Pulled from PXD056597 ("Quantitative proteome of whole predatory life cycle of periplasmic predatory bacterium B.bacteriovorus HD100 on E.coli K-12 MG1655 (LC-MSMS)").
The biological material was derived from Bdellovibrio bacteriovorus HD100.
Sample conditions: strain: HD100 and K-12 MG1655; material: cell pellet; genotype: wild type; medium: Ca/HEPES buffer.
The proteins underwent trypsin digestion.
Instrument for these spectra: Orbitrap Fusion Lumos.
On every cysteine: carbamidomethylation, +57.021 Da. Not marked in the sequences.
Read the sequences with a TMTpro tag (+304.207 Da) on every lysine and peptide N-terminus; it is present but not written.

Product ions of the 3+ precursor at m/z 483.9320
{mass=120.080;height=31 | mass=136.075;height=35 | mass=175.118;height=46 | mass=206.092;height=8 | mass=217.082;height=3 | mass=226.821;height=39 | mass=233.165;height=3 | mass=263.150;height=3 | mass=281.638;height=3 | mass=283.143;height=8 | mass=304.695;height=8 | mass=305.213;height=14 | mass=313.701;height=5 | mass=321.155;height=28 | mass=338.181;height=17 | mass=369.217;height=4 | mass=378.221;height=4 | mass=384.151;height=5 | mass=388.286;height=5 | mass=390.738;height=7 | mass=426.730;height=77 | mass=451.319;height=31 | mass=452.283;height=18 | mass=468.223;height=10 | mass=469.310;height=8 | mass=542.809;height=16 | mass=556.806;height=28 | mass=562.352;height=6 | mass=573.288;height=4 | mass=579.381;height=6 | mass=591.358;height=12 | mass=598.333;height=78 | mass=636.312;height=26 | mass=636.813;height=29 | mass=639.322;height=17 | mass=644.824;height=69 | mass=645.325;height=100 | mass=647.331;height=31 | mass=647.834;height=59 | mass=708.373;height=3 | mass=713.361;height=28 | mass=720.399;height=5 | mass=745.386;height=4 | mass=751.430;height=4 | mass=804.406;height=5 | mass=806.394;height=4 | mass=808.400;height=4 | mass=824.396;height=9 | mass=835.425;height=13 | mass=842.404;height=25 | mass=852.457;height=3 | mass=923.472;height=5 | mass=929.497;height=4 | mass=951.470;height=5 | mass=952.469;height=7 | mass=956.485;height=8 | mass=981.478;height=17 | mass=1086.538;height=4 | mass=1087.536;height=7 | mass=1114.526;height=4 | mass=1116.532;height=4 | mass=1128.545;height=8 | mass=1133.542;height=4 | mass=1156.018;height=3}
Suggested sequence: FREDLFYR 99%
Modifications: only the fixed ones; Calculated monoisotopic mass: 1448.7737 Da; Precursor error: +0.3 ppm; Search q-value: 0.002
Ions assigned: 175.118 (y1), 338.181 (y2), 598.333 (y4), 713.361 (y5), 842.404 (y6), 452.283 (b1), 304.695 (b2²⁺), 369.217 (b3²⁺), 852.457 (b4), 426.730 (b4²⁺), 556.806 (b6²⁺), 321.155 (y2-NH3), 468.223 (y3-NH3), 824.396 (y6-H2O), 981.478 (y7-NH3), 591.358 (b2-NH3), 720.399 (b3-NH3), 835.425 (b4-NH3), 120.080 (imm. F), 136.075 (imm. Y), 305.213 (tag ion)